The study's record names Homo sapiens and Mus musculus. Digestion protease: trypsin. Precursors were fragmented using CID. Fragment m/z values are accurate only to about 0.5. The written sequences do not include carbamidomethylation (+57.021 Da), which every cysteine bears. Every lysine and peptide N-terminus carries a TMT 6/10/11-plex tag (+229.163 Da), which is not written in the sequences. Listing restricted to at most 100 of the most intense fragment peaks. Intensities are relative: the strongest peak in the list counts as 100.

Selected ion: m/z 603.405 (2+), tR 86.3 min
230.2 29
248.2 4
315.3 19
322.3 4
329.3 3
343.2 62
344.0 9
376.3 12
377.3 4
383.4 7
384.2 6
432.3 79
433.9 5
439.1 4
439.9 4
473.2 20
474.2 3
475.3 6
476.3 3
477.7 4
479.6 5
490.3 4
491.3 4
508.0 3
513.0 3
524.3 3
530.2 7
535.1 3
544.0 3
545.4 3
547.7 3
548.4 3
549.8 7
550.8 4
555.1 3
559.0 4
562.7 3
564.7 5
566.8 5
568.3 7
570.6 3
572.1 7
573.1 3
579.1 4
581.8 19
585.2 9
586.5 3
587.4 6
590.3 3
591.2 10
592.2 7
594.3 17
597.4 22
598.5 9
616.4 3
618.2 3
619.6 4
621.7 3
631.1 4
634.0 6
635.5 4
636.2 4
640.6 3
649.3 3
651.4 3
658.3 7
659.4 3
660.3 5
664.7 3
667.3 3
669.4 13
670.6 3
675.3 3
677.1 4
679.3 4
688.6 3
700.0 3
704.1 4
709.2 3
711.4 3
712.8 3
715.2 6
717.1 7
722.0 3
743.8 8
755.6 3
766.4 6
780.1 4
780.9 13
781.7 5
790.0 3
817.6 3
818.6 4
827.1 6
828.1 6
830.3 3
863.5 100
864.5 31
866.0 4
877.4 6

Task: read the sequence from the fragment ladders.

With m/z 603.405 and charge 2+, the precursor has a neutral mass of 1204.795 Da.

y series, C-terminal residue first, counted from water plus a proton (19.018):
y1 376.3: +357.3 = K(+229.16)
y2 473.2: +96.9 = P
y4 669.4: +196.2 = a gap (could be P + V, in either order)
y6 863.5: +194.1 = a gap (could be G + H, or P + P, in either order)
Step from the last y ion to MH+: 342.3 = L/I with the terminal +229.16

Reading, N- to C-terminus: L<gap 194.1><gap 196.2>PK (unresolved stretches are given as masses). Mass does not tell L from I, so L stands for either.

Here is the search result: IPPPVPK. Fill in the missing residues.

The gap of 194.1 is PP, calculated 194.106.
The gap of 196.2 is PV, calculated 196.121.
Its calculated mass is 1204.795 Da, and the precursor gives 1204.795.

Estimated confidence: good
Annotated peaks:
863.5 → y6
432.3 → y6^2
343.2 → b1
864.5 → y6 iso1
473.2 → y2
315.3 → a1
594.3 → precursor-18^2
669.4 → y4
376.3 → y1
377.3 → y1 iso1
474.2 → y2 iso1
616.4 → b4-18